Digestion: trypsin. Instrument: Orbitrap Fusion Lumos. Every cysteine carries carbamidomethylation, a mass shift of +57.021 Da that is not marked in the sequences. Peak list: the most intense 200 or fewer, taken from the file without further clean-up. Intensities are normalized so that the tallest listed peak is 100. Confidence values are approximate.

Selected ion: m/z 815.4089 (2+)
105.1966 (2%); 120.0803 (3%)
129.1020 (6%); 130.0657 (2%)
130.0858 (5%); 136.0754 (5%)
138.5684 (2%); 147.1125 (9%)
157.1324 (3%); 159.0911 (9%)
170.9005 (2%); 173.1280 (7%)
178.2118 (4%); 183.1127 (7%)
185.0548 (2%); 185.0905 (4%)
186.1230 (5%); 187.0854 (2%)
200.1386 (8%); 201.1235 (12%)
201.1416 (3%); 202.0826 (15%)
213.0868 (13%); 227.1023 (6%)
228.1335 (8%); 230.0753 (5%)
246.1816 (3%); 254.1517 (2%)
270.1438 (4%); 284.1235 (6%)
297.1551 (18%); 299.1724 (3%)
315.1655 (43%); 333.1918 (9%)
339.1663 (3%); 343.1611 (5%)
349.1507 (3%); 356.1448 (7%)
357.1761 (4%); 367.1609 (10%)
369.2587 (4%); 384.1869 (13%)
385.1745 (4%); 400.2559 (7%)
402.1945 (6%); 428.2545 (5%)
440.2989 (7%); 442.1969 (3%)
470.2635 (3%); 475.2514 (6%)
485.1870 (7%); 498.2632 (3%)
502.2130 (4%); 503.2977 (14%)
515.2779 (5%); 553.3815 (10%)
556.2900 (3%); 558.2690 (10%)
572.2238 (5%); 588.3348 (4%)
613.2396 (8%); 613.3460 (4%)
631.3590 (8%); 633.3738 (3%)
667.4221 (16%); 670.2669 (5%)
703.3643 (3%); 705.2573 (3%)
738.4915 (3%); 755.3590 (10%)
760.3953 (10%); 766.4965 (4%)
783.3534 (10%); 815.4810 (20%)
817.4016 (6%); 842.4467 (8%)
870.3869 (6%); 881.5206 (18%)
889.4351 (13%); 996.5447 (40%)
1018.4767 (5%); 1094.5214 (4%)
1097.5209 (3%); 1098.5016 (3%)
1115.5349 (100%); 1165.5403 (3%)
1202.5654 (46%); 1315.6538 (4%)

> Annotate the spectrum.
129.10,y1-H2O
130.09,y1-NH3
147.11,y1
159.09,immonium W
173.13,a2
183.11,b2-H2O
185.09,internal-SP
200.14,internal-NL-CO
201.12,b2
201.14,internal-NL-CO isotope
202.08,internal-SN
227.10,internal-PE
228.13,internal-NL
297.16,b3-H2O
299.17,internal-QGL
315.17,b3
333.19,y2
356.14,internal-PEE
400.26,a4
402.19,internal-SNLS
428.25,b4
485.19,internal-PEEE
498.26,b5-NH3
503.30,y4
515.28,b5
558.27,y9^2
631.36,y5
670.27,internal-PEEEQG
760.40,y6
889.44,y7
1018.48,y8
1097.52,y9-H2O
1098.50,y9-NH3
1115.53,y9
1202.57,y10
1315.65,y11

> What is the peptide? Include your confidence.
ISNLSPEEEQGLWK
Reliability: firm

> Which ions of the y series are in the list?
y1, y2, y4, y5, y6, y7, y8, y9, y10 and y11.

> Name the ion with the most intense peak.
The peak at m/z 1115.5349 is the ion y9, which here means the last 9 residues (PEEEQGLWK), charge 1+.

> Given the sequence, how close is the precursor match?
Theoretical m/z = 815.4096, thus error = -0.8 ppm.

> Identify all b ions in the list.
b2, b3, b4 and b5.